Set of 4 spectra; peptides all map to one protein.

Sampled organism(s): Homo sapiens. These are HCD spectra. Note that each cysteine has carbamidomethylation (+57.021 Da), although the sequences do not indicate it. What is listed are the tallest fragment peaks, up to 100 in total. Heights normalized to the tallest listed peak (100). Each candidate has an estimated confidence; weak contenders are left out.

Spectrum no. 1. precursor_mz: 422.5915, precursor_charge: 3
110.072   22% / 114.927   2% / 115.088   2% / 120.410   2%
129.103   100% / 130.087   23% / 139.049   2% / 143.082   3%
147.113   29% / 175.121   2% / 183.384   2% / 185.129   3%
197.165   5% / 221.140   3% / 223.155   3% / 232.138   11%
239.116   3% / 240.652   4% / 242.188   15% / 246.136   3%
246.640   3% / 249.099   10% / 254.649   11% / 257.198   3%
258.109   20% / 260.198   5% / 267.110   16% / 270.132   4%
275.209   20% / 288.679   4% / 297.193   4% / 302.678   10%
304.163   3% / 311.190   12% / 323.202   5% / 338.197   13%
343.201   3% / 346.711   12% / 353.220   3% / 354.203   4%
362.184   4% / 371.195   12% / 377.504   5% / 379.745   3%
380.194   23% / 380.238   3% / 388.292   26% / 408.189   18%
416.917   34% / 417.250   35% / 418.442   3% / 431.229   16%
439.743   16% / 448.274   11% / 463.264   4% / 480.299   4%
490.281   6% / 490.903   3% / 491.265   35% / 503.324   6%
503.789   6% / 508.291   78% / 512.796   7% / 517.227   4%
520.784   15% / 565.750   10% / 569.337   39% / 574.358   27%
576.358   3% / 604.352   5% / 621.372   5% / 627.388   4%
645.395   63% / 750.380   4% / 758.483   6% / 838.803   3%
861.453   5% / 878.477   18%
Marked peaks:
147.113 y1 +K
275.209 y2 +K
388.292 y3 +I
503.324 y4 +D
574.358 y5 +A
645.395 y6 +A
323.202 y6++
758.483 y7 +I
379.745 y7++
448.274 y8++ +H
512.796 y9++ +E
569.337 y10++ +L
242.188 b2 +KL
508.291 b4 +EH
254.649 b4++
621.372 b5 +I
311.190 b5++
346.711 b6++ +A
878.477 b8 +AD
439.743 b8++
129.103 y1-H2O
130.087 y1-NH3
257.198 y2-H2O
627.388 y6-H2O
503.789 y9-H2O++
353.220 b3-H2O
354.203 b3-NH3
490.281 b4-H2O
491.265 b4-NH3
246.136 b4-NH3++
604.352 b5-NH3
302.678 b5-NH3++
338.197 b6-NH3++
861.453 b8-NH3
431.229 b8-NH3++
480.299 a4
416.917 parent-NH3+++
115.088 int(AA-CO)
143.082 int(AA)
185.129 int(IA)
239.116 int(EH-CO)
249.099 int(EH-H2O)
258.109 int(AAD)
267.110 int(EH)
362.184 int(LEH-H2O)
371.195 int(IAAD)
380.194 int(LEH)
110.072 immonium H
417.250 parent-NH3+++ isotope
Best match: KLEHIAADIKK 99%

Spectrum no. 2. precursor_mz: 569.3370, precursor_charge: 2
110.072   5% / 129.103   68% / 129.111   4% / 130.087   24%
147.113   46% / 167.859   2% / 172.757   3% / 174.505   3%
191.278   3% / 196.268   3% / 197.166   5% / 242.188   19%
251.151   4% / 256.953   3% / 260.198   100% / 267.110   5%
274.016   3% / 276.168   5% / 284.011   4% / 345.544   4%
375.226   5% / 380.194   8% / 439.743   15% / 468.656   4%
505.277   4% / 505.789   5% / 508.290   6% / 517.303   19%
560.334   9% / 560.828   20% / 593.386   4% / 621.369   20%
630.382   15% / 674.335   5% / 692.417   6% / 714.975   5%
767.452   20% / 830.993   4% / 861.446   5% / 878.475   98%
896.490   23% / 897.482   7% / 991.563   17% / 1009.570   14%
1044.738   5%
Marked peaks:
147.113 y1 +K
260.198 y2 +I
375.226 y3 +D
517.303 y5 +AA
630.382 y6 +I
767.452 y7 +H
896.490 y8 +E
1009.570 y9 +L
242.188 b2 +KL
508.290 b4 +EH
621.369 b5 +I
692.417 b6 +A
878.475 b8 +AD
439.743 b8++
991.563 b9 +I
129.103 y1-H2O
130.087 y1-NH3
861.446 b8-NH3
560.334 parent-H2O++
560.828 parent-NH3++
251.151 int(HI)
267.110 int(EH)
380.194 int(LEH)
110.072 immonium H
Best match: KLEHIAADIK 99%

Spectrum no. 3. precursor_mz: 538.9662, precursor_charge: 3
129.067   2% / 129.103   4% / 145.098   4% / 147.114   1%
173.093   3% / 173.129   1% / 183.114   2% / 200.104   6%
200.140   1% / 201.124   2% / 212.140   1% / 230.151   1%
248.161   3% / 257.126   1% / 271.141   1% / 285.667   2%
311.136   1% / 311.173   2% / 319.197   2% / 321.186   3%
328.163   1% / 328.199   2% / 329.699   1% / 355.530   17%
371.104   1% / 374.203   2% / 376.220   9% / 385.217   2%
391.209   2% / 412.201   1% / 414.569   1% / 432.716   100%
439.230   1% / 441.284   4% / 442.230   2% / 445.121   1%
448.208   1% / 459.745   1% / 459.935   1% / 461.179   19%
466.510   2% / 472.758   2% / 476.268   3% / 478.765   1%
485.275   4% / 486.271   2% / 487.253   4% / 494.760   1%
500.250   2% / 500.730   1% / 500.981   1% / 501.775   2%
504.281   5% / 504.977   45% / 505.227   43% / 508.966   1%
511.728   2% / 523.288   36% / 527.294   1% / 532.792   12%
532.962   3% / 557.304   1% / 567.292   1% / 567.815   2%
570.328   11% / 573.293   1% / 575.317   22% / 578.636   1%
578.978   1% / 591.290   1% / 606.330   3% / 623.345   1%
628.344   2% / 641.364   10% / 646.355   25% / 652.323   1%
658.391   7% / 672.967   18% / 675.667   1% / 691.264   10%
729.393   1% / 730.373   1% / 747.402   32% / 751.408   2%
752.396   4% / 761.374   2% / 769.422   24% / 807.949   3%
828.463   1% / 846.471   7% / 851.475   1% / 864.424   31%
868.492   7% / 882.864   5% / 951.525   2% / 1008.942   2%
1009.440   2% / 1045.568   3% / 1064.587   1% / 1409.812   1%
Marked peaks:
147.114 y1 +K
248.161 y2 +T
319.197 y3 +A
376.220 y4 +G
504.281 y5 +Q
575.317 y6 +A
646.355 y7 +A
747.402 y8 +T
374.203 y8++
846.471 y9 +V
1045.568 y11 +AQ
523.288 y11++
200.140 b2 +KA
328.199 b3 +Q
441.284 b4 +L
570.328 b5 +E
285.667 b5++
641.364 b6 +A
321.186 b6++
769.422 b7 +Q
385.217 b7++
868.492 b8 +V
485.275 b9++ +T
129.103 y1-H2O
230.151 y2-H2O
486.271 y5-H2O
487.253 y5-NH3
557.304 y6-H2O
628.344 y7-H2O
729.393 y8-H2O
730.373 y8-NH3
828.463 y9-H2O
478.765 y10-H2O++
183.114 b2-NH3
311.173 b3-NH3
212.140 b4-H2O++
751.408 b7-H2O
752.396 b7-NH3
951.525 b9-H2O
476.268 b9-H2O++
532.962 parent-H2O+++
807.949 parent++
257.126 int(AQG)
271.141 int(AAQ)
328.163 int(AAQG)
442.230 int(AQLE)
Best match: KAQLEAQVTAAQGATK 99%

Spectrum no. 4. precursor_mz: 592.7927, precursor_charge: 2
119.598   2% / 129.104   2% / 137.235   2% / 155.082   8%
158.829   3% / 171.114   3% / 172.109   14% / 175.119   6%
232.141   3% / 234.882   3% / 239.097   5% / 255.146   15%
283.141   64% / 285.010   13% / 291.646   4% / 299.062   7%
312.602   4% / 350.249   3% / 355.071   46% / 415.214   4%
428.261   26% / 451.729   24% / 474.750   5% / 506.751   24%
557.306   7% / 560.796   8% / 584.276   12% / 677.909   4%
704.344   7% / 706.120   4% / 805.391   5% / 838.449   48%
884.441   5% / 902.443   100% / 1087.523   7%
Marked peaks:
175.119 y1 +R
232.141 y2 +G
428.261 y4 +PV
557.306 y5 +E
704.344 y6 +M[Oxidation]
805.391 y7 +T
902.443 y8 +P
451.729 y8++
1087.523 y10 +GQ
155.082 b2 +PG
283.141 b3 +Q
838.449 y8-CH4SO
884.441 y8-H2O
506.751 y9-H2O++
255.146 a3
560.796 parent-CH4SO++
584.276 parent-NH3++
Best match: PGQPTM[Oxidation]EPVGR 99%

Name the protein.
Protein FAM9A (FAM9A, Q8IZU1).

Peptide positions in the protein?
KAQLEAQVTAAQGATK (14-29), PGQPTMEPVGR (39-49), KLEHIAADIK (119-128), KLEHIAADIKK (119-129).

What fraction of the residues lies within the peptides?
Sequence coverage: 38/332 residues, 11%.